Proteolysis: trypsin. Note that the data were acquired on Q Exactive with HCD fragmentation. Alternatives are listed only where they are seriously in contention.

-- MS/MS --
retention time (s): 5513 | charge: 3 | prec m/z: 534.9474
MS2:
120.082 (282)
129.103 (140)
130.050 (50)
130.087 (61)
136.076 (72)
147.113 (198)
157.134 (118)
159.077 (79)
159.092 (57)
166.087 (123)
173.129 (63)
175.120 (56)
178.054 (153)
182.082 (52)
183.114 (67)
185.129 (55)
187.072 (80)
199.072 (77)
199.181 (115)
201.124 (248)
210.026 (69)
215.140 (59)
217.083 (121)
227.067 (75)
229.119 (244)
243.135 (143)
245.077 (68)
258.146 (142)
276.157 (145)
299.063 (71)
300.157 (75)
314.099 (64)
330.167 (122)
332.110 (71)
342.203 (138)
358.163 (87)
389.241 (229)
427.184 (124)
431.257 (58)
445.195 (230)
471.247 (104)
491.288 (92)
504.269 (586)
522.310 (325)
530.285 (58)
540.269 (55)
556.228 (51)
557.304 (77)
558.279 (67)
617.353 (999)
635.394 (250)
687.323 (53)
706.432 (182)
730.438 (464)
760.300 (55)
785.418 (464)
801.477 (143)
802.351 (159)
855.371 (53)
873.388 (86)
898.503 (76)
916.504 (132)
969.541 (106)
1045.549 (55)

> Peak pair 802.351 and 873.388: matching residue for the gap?
Peak-to-peak difference 71.037; matches alanine (A), residue mass 71.037.

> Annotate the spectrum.
129.10  y1-H2O
130.09  y1-NH3
147.11  y1
157.13  int(AL-CO)
159.08  int(DA-CO)
185.13  int(AL)
187.07  int(DA)
199.07  int(SE-H2O)
201.12  a2
215.14  int(EL-CO)
217.08  int(SE)
227.07  int(ED-H2O)
229.12  b2
243.14  int(EL)
245.08  int(ED)
258.15  y2-H2O
276.16  y2
300.16  int(DAL)
314.10  int(N[Deamidated]SE-H2O)
330.17  int(SEL)
332.11  int(N[Deamidated]SE)
342.20  int(LID)
358.16  int(LED)
389.24  y3
427.18  b4-H2O
445.20  b4
471.25  int(IDLE)
504.27  y4
530.29  a5
540.27  b5-H2O
558.28  b5
617.35  y5
687.32  b6
730.44  y6
801.48  y7
802.35  b7
855.37  b8-H2O
873.39  b8
916.50  y8
1045.55  y9

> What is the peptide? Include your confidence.
LN[Deamidated]SELEDALIDLEK (90%)

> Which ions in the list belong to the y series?
y1, y2, y3, y4, y5, y6, y7, y8 and y9.